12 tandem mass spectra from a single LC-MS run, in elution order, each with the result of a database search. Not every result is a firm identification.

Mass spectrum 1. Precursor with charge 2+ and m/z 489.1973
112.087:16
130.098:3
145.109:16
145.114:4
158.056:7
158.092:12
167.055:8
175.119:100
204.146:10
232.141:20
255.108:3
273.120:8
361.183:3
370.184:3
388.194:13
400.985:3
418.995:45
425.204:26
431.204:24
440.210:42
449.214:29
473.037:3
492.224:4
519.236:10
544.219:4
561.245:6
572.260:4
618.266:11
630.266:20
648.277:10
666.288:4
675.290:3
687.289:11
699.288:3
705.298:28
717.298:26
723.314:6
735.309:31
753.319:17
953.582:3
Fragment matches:
- 112.087: immonium R-NH3
- 145.109: whole tag
- 158.092: y1-NH3
- 175.119: y1
- 204.146: a1
- 232.141: b1
- 273.120: y2-NH3
- 361.183: y3
- 388.194: b3-H3PO4
- 440.210: precursor-H3PO4^2+
- 492.224: y4
- 519.236: b4-H3PO4
- 561.245: y5-H3PO4
- 648.277: y6-H3PO4
- 705.298: b6-H3PO4
Peptide matches:
#1 (+144.10)-SSS(+79.97)MADR (prob. 90%)
#2 (+144.10)-SS(+79.97)SMADR (prob. 5%)
Too few site-determining ions to place the modification firmly.
Mods: an iTRAQ 4-plex tag on the N-terminus and phosphorylation on S3; Bonds covered: 4 of 6; Protein's organism: Mus musculus

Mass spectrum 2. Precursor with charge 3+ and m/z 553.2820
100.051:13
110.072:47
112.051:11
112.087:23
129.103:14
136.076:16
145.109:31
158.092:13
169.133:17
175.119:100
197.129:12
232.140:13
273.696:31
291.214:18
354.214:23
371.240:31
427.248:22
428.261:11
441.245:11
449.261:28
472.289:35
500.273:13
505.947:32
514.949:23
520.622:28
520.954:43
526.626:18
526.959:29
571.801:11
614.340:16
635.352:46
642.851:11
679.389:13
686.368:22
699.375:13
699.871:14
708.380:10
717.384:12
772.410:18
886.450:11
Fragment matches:
- 110.072: immonium H
- 112.087: immonium R-NH3
- 136.076: immonium Y
- 145.109: whole tag
- 158.092: y1-NH3
- 169.133: int PV-CO
- 175.119: y1
- 197.129: int PV
- 232.140: b1
- 354.214: y3-NH3
- 371.240: y3
- 472.289: y4
- 520.622: precursor-H3PO4^3+
- 520.954: precursor-H3PO4^3+ isotope
- 614.340: y9-H3PO4^2+
- 635.352: y5
- 772.410: y6
- 886.450: y7
Peptide matches:
#1 (+144.10)-STS(+79.97)K(+144.10)NHYTPVR (prob. 95%)
Mods: an iTRAQ 4-plex tag on the N-terminus, phosphorylation on S3 and an iTRAQ 4-plex tag on K4; Bonds covered: 7 of 10; Protein's organism: Mus musculus

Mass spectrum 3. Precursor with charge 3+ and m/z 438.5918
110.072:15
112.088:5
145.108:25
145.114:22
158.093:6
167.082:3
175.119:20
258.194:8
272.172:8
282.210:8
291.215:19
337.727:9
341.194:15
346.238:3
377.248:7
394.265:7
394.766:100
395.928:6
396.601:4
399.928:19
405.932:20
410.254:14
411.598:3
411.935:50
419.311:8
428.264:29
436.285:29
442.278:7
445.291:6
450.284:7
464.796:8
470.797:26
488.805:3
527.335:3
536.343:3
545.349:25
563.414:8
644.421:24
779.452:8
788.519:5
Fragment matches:
- 145.108: whole tag
- 258.194: b1
- 282.210: y2^2+
- 291.215: y1
- 337.727: y3-NH3^2+
- 346.238: y3^2+
- 394.766: y4^2+
- 405.932: precursor-H3PO4^3+
- 428.264: b3-H3PO4
- 436.285: y5-H3PO4^2+
- 563.414: y2
- 788.519: y4
Peptide matches:
#1 (+144.10)-LST(+79.97)PQK(+144.10)K(+144.10) (prob. 75%)
#2 (+144.10)-LS(+79.97)TPQK(+144.10)K(+144.10) (prob. 25%)
Too few site-determining ions to place the modification firmly.
Protein's organism: Mus musculus

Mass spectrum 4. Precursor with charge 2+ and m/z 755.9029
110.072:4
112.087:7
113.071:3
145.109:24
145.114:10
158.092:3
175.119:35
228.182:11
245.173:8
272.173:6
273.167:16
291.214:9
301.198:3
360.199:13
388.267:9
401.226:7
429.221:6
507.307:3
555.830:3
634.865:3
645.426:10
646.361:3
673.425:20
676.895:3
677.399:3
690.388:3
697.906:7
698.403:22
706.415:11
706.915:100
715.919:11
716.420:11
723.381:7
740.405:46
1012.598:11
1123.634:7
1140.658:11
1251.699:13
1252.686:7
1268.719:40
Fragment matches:
- 112.087: immonium R-NH3
- 145.109: whole tag
- 158.092: y1-NH3
- 175.119: y1
- 245.173: a1
- 273.167: b1
- 360.199: y3
- 401.226: b2
- 429.221: y4-H3PO4
- 555.830: b8-H3PO4^2+
- 645.426: a3
- 673.425: b3
- 706.915: precursor-H3PO4^2+
- 740.405: y7-H3PO4
- 1012.598: y8-H3PO4
- 1140.658: y9-H3PO4
Peptide matches:
#1 (+144.10)-QQK(+144.10)PTLS(+79.97)GQR (prob. 95%)
#2 (+144.10)-QQK(+144.10)PT(+79.97)LSGQR (prob. 5%)
Too few site-determining ions to place the modification firmly.
Mods: an iTRAQ 4-plex tag on the N-terminus, an iTRAQ 4-plex tag on K3 and phosphorylation on S7; Bonds covered: 5 of 9; Protein's organism: Mus musculus

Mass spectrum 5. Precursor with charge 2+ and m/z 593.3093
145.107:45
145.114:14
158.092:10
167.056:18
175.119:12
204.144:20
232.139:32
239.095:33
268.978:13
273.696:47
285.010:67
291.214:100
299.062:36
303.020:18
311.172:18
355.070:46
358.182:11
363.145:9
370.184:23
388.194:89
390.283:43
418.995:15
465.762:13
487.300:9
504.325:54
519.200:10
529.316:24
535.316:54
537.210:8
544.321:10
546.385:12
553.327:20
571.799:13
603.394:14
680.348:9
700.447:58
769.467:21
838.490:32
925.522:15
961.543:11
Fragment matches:
- 145.107: whole tag
- 204.144: a1
- 232.139: b1
- 291.214: y1
- 311.172: int PVN
- 388.194: b3-H3PO4
- 390.283: y2
- 487.300: y3-NH3
- 504.325: y3
- 544.321: precursor-H3PO4^2+
- 603.394: y4
- 700.447: y5
- 769.467: y6-H3PO4
Peptide matches:
#1 (+144.10)-SSS(+79.97)PVNVK(+144.10) (prob. 90%)
#2 (+144.10)-SS(+79.97)SPVNVK(+144.10) (prob. 5%)
Too few site-determining ions to place the modification firmly.
Mods: an iTRAQ 4-plex tag on the N-terminus, phosphorylation on S3 and an iTRAQ 4-plex tag on K8; Bonds covered: 6 of 7; Protein's organism: Mus musculus

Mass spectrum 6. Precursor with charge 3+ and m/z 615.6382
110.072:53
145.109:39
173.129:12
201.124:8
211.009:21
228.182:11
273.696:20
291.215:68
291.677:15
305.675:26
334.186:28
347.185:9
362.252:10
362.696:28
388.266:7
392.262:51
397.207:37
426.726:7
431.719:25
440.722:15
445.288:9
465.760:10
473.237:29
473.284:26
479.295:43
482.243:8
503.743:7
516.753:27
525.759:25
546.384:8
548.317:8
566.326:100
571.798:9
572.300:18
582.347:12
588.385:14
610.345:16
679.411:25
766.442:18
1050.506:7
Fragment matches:
- 110.072: immonium H
- 145.109: whole tag
- 173.129: int SL-CO
- 201.124: int SL
- 291.215: y1
- 305.675: b4^2+
- 334.186: b5^2+
- 362.696: b6^2+
- 392.262: y2
- 397.207: b7-H3PO4^2+
- 440.722: b8-H3PO4^2+
- 445.288: a3
- 473.284: b3
- 479.295: y3
- 548.317: y4-H2O
- 566.326: y4
- 582.347: a4
- 610.345: b4
- 679.411: y5
- 766.442: y6
Peptide matches:
#1 (+144.10)-ISQHGGS(+79.97)STSLSSTK(+144.10) (prob. 85%)
#2 (+144.10)-ISQHGGSS(+79.97)TSLSSTK(+144.10) (prob. 10%)
Too few site-determining ions to place the modification firmly.
Mods: an iTRAQ 4-plex tag on the N-terminus, phosphorylation on S7 and an iTRAQ 4-plex tag on K15; Bonds covered: 10 of 14; Protein's organism: Mus musculus

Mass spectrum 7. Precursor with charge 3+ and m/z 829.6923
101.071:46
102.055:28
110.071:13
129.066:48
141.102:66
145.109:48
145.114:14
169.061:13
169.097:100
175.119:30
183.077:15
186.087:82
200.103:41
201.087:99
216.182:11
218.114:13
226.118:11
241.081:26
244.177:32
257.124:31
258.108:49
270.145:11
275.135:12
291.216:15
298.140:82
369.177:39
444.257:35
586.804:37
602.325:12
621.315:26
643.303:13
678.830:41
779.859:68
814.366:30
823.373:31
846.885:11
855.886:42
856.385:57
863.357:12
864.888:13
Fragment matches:
- 101.071: immonium Q
- 102.055: immonium E
- 145.109: whole tag
- 200.103: y2-H2O
- 201.087: y2-NH3
- 216.182: a1
- 218.114: y2
- 244.177: b1
- 257.124: y3-H2O
- 258.108: y3-NH3
- 270.145: int TPA
- 275.135: y3
- 298.140: int PAE
- 369.177: int PAEA
- 444.257: b3
- 586.804: b10^2+
- 602.325: b5
- 621.315: b11-H3PO4^2+
- 643.303: y7
- 678.830: b12-H3PO4^2+
- 779.859: b14-H3PO4^2+
- 823.373: b15-H3PO4^2+
- 863.357: b15-H2O^2+
Peptide matches:
#1 (+144.10)-VAEGTVERADS(+79.97)DSDSTPAEAGQA (prob. 95%)
Mods: an iTRAQ 4-plex tag on the N-terminus and phosphorylation on S11; Bonds covered: 7 of 22; Protein's organism: Mus musculus

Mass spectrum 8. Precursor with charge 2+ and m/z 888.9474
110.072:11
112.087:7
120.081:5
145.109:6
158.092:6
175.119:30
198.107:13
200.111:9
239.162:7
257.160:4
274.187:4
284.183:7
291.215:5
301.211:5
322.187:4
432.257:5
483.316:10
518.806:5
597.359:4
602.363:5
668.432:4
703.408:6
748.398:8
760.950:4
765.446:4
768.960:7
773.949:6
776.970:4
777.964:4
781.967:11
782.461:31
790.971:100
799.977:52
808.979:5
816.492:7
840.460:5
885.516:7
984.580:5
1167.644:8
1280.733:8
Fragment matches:
- 112.087: immonium R-NH3
- 145.109: whole tag
- 158.092: y1-NH3
- 175.119: y1
- 257.160: y2-NH3
- 274.187: y2
- 301.211: b1
- 432.257: y4
- 483.316: b3-H3PO4
- 597.359: b4-H3PO4
- 602.363: y6
- 703.408: y7
- 816.492: y8
- 885.516: y9-H3PO4
- 984.580: y10-H3PO4
Peptide matches:
#1 (+144.10)-RLS(+79.97)NVS(+79.97)LTGLGTVR (prob. 98%)
Mods: an iTRAQ 4-plex tag on the N-terminus, phosphorylation on S3 and phosphorylation on S6; Bonds covered: 7 of 13; Protein's organism: Mus musculus

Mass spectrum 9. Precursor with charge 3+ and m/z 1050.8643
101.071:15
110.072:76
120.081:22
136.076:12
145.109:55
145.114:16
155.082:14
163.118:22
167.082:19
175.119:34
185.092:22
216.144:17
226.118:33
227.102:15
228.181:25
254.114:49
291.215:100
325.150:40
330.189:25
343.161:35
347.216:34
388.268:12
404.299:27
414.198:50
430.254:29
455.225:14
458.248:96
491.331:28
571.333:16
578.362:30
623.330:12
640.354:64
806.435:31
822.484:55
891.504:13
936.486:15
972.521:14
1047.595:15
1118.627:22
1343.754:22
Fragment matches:
- 101.071: immonium Q
- 120.081: immonium F
- 145.109: whole tag
- 167.082: int PS-H2O
- 185.092: int PS
- 216.144: b1
- 226.118: int PQ
- 291.215: y1
- 330.189: b2
- 404.299: y2
- 430.254: a3
- 458.248: b3
- 491.331: y3
- 571.333: b4
- 578.362: y4
- 640.354: b5-H3PO4
- 806.435: b13-H3PO4^2+
- 822.484: y6
- 891.504: y7-H3PO4
- 1047.595: y9-H3PO4
- 1118.627: y10-H3PO4
- 1343.754: y12-H3PO4
Peptide matches:
#1 (+144.10)-ANQIS(+79.97)PSNSSLK(+144.10)NPQAGVS(+79.97)PFSSLK(+144.10) (prob. 90%)
Mods: an iTRAQ 4-plex tag on the N-terminus, phosphorylation on S5, an iTRAQ 4-plex tag on K12, phosphorylation on S19 and an iTRAQ 4-plex tag on K25; Bonds covered: 9 of 24; Protein's organism: Mus musculus

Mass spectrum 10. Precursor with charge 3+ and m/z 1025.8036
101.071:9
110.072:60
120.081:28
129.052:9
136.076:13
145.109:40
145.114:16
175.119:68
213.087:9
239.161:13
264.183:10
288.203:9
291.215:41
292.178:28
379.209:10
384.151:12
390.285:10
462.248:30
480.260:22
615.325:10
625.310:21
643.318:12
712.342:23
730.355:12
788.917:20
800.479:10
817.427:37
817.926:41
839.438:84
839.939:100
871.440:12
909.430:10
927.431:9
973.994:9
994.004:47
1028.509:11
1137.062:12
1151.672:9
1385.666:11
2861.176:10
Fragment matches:
- 101.071: immonium Q
- 120.081: immonium F
- 136.076: immonium Y
- 145.109: whole tag
- 175.119: y1
- 264.183: a1
- 288.203: y2
- 292.178: b1
- 379.209: b2
- 462.248: b3-H2O
- 480.260: b3
- 615.325: a4
- 625.310: b4-H2O
- 643.318: b4
- 712.342: y5
- 730.355: b5
- 839.438: y14-CH4SO^2+
- 839.939: y14-CH4SO^2+ isotope
- 871.440: y14^2+
- 927.431: b7-H3PO4
Peptide matches:
#1 (+144.10)-FSTYSQS(+79.97)PPDTPSLREQAFYNM(+15.99)LR (prob. 85%)
#2 none of these (prob. 15%)
Mods: an iTRAQ 4-plex tag on the N-terminus, phosphorylation on S7 and oxidation on M22; Bonds covered: 9 of 23; Protein's organism: Mus musculus

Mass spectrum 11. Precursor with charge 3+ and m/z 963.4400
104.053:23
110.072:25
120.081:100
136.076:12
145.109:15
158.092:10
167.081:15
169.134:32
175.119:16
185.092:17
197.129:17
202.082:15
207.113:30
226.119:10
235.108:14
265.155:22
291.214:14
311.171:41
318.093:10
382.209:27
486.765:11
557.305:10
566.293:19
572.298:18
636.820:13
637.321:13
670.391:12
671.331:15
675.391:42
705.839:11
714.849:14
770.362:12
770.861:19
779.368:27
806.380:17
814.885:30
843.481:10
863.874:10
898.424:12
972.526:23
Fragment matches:
- 104.053: immonium M
- 120.081: immonium F
- 145.109: whole tag
- 167.081: int PS-H2O
- 169.134: int PV-CO
- 185.092: int PS
- 197.129: int PV
- 202.082: int NS
- 207.113: int SF-CO
- 235.108: int SF
- 265.155: y2
- 311.171: int PVN
- 382.209: int PVNA
- 486.765: b6^2+
- 566.293: int PSPVNA
- 572.298: b8^2+
- 636.820: b9^2+
- 637.321: b9^2+ isotope
- 671.331: b10-H3PO4^2+
- 675.391: b3
- 714.849: b11-H3PO4^2+
- 779.368: b12-H3PO4^2+
- 814.885: b13-H3PO4^2+
- 843.481: b5
- 863.874: b13^2+
- 972.526: b6
Peptide matches:
#1 (+144.10)-EK(+144.10)EPAEGNES(+79.97)SEAPSPVNAMNSFV (prob. 75%)
#2 (+144.10)-EK(+144.10)EPAEGNESS(+79.97)EAPSPVNAMNSFV (prob. 15%)
Too few site-determining ions to place the modification firmly.
Protein's organism: Mus musculus

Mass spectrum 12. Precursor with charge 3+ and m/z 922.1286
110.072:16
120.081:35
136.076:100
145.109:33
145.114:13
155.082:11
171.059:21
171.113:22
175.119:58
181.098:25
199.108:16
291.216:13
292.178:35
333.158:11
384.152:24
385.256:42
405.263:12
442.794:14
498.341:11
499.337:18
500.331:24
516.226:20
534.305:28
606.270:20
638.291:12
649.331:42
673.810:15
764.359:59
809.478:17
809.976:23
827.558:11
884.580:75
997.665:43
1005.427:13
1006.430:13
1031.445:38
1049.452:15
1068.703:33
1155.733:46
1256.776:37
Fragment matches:
- 120.081: immonium F
- 136.076: immonium Y
- 145.109: whole tag
- 171.113: int LG
- 175.119: y1
- 181.098: int PT-H2O
- 199.108: int PT
- 292.178: b1
- 385.256: y3
- 405.263: b2
- 442.794: y7^2+
- 498.341: y4
- 499.337: y8^2+
- 500.331: int LGGK(+144.10)
- 534.305: b3
- 649.331: b4
- 764.359: b5
- 809.478: y14^2+
- 809.976: y14^2+ isotope
- 827.558: y6
- 884.580: y7
- 997.665: y8
- 1049.452: b8-H3PO4
- 1068.703: y9
- 1155.733: y10
- 1256.776: y11
Peptide matches:
#1 (+144.10)-FLEDDTS(+79.97)DPTYTSALGGK(+144.10)IPIR (prob. 70%)
#2 (+144.10)-FLEDDT(+79.97)SDPTYTSALGGK(+144.10)IPIR (prob. 25%)
Too few site-determining ions to place the modification firmly.
Protein's organism: Mus musculus

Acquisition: Source species: Mus musculus. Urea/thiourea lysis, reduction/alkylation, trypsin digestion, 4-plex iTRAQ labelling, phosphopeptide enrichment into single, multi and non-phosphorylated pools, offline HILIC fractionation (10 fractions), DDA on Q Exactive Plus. Sample details: material: primary astrocytes; extract: singly phosphorylated peptides; fraction: 2. Enzymatic digestion was performed using trypsin.